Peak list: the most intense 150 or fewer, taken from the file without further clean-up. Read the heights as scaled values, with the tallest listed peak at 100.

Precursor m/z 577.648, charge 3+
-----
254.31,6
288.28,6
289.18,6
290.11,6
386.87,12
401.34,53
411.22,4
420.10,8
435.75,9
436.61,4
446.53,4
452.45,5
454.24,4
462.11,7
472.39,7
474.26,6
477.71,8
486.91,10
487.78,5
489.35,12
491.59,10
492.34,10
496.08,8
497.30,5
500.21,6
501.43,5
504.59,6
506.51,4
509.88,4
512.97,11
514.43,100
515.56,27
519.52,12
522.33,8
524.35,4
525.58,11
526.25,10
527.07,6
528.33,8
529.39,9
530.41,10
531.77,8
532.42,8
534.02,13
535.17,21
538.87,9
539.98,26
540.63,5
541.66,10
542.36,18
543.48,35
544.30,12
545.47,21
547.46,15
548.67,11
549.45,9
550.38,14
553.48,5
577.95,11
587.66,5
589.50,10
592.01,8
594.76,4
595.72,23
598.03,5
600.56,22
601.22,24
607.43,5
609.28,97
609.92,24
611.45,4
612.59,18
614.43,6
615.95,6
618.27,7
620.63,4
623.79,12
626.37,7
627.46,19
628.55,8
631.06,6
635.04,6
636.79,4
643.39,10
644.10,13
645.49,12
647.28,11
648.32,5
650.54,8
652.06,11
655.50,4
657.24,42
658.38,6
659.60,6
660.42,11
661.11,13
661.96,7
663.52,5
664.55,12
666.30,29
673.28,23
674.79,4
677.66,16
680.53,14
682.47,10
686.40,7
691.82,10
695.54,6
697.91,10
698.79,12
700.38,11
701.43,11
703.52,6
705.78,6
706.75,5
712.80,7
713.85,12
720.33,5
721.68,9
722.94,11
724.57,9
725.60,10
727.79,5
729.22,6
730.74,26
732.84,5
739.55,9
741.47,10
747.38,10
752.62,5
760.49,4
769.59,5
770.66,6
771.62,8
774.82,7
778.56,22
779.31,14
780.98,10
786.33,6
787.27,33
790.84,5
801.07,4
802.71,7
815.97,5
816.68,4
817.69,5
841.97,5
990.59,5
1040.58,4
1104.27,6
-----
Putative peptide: GTLDGKDDTSNILILR
Conf.: 99%
Matched intensity: 25%; Bonds covered: 7 of 15; Termini: one end was not made by the enzyme; Order not shown by the fragments: G1-T2, D4-S10, L15-R16
Peak identities: y_4 514.43 | b_12++ 609.28 | y_3 401.34 | b_13-H2O++ or b_13-NH3++ 657.24 | y_14++ 787.27 | y_4 isotope 515.56 | y_13++ 730.74 | y_5 627.46 | y_6 741.47 | b_10++ 496.08 | y_5 isotope 628.55 | y_2 288.28 | b_10 990.59

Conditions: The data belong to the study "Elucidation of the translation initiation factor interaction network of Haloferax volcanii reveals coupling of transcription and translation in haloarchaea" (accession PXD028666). The origin of the sample is Haloferax volcanii. Digest: trypsin. Mass spectrometer LTQ Orbitrap Velos, fragmentation CID. Fragment m/z values are accurate only to about 0.5.